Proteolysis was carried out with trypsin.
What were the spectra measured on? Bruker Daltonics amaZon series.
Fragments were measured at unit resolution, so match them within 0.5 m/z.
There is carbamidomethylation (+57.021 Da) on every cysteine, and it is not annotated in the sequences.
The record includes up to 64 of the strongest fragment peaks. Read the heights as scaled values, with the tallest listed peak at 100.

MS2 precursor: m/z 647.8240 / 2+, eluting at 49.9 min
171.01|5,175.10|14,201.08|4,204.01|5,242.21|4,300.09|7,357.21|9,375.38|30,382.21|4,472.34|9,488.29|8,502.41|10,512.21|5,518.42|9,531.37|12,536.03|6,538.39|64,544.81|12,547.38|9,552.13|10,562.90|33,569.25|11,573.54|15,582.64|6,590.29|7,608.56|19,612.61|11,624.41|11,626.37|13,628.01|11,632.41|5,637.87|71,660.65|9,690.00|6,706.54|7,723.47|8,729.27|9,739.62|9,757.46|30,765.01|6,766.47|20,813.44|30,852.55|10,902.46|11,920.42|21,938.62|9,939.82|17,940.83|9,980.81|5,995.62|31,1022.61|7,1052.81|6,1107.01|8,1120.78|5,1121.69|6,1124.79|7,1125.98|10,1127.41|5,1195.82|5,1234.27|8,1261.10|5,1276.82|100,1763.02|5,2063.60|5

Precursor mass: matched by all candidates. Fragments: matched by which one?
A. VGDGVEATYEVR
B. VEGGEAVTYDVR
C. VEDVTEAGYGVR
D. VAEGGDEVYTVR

Option: D; peptide: VAEGGDEVYTVR.

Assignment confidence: 0.99
Identified fragments: 538.39 = y4, 562.90 = y10(2+), 995.62 = y9, 757.46 = b8, 375.38 = y3, 920.42 = b9, 766.47 = y6, 175.10 = y1, 902.46 = b9-H2O, 938.62 = y8, 357.21 = b4, 1124.79 = y10, 300.09 = b3, 1120.78 = b11, 171.01 = b2, 1195.82 = y11, 512.21 = b6-NH3